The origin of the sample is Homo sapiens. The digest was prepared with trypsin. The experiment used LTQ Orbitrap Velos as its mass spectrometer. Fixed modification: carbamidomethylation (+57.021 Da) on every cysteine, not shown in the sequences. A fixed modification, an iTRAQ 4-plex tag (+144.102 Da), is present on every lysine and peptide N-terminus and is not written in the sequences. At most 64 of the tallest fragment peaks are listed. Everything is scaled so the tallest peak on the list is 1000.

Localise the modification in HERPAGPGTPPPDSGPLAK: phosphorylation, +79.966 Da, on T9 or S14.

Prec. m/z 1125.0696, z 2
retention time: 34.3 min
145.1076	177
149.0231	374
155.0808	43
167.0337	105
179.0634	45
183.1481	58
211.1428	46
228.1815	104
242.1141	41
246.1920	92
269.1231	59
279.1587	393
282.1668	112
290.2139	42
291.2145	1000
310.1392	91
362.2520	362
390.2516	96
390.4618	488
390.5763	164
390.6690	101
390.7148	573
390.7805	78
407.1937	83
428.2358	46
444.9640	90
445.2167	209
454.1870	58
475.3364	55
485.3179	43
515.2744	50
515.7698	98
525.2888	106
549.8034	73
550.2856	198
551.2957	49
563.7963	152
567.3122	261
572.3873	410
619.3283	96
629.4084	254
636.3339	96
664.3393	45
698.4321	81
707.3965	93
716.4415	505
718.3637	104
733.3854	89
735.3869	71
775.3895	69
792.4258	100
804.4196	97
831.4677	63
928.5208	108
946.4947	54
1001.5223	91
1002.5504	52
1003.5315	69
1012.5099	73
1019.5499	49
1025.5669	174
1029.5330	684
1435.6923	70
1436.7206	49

ion(s): y6 at 716.4415, y7 at 831.4677 and y9 at 1025.5669 | fits: T9 | does not fit: S14. The modification resides on T9; written in full, HERPAGPGT[+79.9663]PPPDSGPLAK.

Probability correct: 0.99
Ion assignments:
291.2145  y1
1029.5330  b9-H3PO4
716.4415  y6
572.3873  y4
362.2520  y2
567.3122  b3
629.4084  y5
550.2856  b3-NH3
145.1076  tag ion
1025.5669  y9
563.7963  b10-H3PO4(2+)
282.1668  b1
928.5208  y8
792.4258  b6
310.1392  int PPD
407.1937  int PPPD
698.4321  y6-H2O
775.3895  b6-NH3
831.4677  y7
183.1481  int PL-CO
454.1870  int PPDSG
475.3364  y3
946.4947  b8
515.2744  b9-H3PO4(2+)
551.2957  b3-NH3 13C
211.1428  int PL
155.0808  int GP
242.1141  int SGP